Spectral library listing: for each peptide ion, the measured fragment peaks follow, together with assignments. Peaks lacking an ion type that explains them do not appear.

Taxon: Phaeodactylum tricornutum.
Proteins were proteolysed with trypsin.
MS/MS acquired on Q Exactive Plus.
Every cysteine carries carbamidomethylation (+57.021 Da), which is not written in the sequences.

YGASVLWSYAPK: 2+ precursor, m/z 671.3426
129.102 60 <y1-H2O>
130.086 14 <y1-NH3>
136.075 100 <imm. Y>
147.112 28 <y1>
159.091 20 <imm. W>
221.091 41 <b2>
244.165 31 <y2>
292.129 12 <b3>
565.295 11 <y5>
751.375 15 <y6>
864.458 17 <y7>
Match probability: 0.99

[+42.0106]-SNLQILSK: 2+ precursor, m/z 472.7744
84.044 11 <imm. Q-NH3>
84.081 22 <imm. K-NH3>
86.097 100 <imm. L/I>
87.055 27 <imm. N>
101.071 9 <imm. Q>
102.055 21 <a1>
129.102 36 <y1-H2O>
130.049 19 <b1>
130.086 16 <y1-NH3>
147.112 31 <y1>
183.112 8 <int(LS-H2O)>
199.179 12 <int(IL-CO)>
200.138 14 <int(NL-CO)>
201.122 7 <int(LS)>
214.154 8 <int(LQ-CO)>
216.133 7 <y2-H2O>
226.081 34 <b2-H2O>
227.174 7 <int(IL)>
228.133 8 <int(NL)>
234.144 48 <y2>
242.148 15 <int(LQ)>
244.091 12 <b2>
329.182 7 <a3>
339.164 15 <b3-H2O>
347.227 23 <y3>
355.233 8 <int(LQI)>
357.174 14 <b3>
460.312 17 <y4>
571.343 13 <y5-NH3>
588.370 15 <y5>
701.450 9 <y6>
Match probability: 0.99